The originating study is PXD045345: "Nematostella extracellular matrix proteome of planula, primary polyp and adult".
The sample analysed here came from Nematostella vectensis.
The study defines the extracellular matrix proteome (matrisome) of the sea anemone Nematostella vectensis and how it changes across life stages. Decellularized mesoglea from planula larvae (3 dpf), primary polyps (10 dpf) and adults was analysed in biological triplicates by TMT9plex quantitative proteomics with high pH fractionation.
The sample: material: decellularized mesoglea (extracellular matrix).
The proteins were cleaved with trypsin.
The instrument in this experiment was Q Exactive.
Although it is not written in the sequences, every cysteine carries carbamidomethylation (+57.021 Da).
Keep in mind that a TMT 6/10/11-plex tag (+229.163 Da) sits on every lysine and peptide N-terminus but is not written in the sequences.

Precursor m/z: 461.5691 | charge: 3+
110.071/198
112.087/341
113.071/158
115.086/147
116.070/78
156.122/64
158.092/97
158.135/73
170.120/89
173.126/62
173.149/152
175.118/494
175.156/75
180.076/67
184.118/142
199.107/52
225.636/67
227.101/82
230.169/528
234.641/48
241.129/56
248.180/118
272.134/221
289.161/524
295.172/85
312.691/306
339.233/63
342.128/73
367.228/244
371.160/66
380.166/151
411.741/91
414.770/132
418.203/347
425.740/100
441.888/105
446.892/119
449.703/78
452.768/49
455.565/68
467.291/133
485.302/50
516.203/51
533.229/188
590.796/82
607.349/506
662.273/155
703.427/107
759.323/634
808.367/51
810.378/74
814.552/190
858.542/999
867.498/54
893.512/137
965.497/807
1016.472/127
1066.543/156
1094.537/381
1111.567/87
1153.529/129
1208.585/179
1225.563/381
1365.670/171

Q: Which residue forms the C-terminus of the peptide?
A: Residue: arginine (R).

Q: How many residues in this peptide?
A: 9 amino acid residues.

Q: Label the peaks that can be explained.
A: y1 (175.118), y2 (289.161), y3 (418.203), y4 (533.229), y5 (662.273), y6 (759.323), y6²⁺ (380.166), y8 (1016.472), b1 (367.228), b1²⁺ (184.118), b2²⁺ (234.641), b3²⁺ (312.691), b5²⁺ (425.740), b6 (965.497), b7 (1094.537), b8 (1208.585), y1-NH3 (158.092), y2-NH3 (272.134), y4-NH3 (516.203), y6-H2O²⁺ (371.160), y7-NH3²⁺ (449.703), b2-H2O²⁺ (225.636), b3-NH3 (607.349), a1 (339.233), a7 (1066.543), parent-H2O³⁺ (455.565), PE-CO internal (199.107), PE internal (227.101), PED internal (342.128), immonium H (110.071), immonium R-NH3 (112.087), whole tag (230.169)

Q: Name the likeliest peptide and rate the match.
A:
#1 HTRPEDENR	99%

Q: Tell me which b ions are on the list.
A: b1, b2, b3, b5, b6, b7 and b8.

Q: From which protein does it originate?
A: RRM domain-containing protein (NEMVEDRAFT_v1g240452, A7RSW7), residues 168 to 176.

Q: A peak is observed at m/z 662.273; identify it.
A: mz=662.273; ion=y5; description=the last 5 residues (EDENR), charge 1+

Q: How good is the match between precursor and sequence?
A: Theoretical m/z = 461.5707, thus error = -3.4 ppm.